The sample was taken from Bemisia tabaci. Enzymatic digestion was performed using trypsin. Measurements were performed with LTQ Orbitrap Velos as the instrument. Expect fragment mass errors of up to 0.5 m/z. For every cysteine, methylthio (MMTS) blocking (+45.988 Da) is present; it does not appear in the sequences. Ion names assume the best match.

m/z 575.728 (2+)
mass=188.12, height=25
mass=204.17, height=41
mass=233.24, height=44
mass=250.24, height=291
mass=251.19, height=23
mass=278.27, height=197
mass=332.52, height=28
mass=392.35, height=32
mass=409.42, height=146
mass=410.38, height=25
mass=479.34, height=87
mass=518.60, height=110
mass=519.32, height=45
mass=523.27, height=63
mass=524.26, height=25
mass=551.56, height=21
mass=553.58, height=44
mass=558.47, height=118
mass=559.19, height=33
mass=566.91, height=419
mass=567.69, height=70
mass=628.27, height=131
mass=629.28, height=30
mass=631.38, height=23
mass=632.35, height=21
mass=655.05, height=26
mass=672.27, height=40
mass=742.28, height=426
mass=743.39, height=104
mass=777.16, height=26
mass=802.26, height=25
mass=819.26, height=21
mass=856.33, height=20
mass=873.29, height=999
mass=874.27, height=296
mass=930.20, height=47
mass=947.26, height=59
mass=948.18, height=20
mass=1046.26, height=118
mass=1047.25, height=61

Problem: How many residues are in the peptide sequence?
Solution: 9 residues long.

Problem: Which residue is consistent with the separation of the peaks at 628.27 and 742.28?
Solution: The separation is 114.01, consistent with asparagine (N) at residue mass 114.04.

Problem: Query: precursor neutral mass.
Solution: In daltons, 1149.441, from (m/z − 1.00728) × 2.

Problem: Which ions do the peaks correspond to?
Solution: y7 (873.29), y6 (742.28), precursor-H2O++ (566.91), y7 M+1 (874.27), a2 (250.24), b2 (278.27), b3 (409.42), y5 (628.27), y8++ (518.60), y6 M+1 (743.39), y4 (479.34), b4 (523.27), b7 (947.26), b7-NH3 (930.20), y2 (204.17), b5 (672.27), b3-NH3 (392.35), y5 M+1 (629.28), b3 M+1 (410.38), b4 M+1 (524.26), b6-NH3 (802.26), b6 (819.26), y7-NH3 (856.33), b7 M+1 (948.18)

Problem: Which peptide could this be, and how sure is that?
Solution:
1. NYMNCFQGK (high)

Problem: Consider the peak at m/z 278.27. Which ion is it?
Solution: It is b2 at m/z 278.27: the first 2 residues (NY), charge 1+.

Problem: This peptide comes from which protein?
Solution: Uncharacterized protein (BEMITA_LOCUS10975, A0A9P0AIC6), residues 116 to 124; the same sequence is also encoded elsewhere (other genes: 1).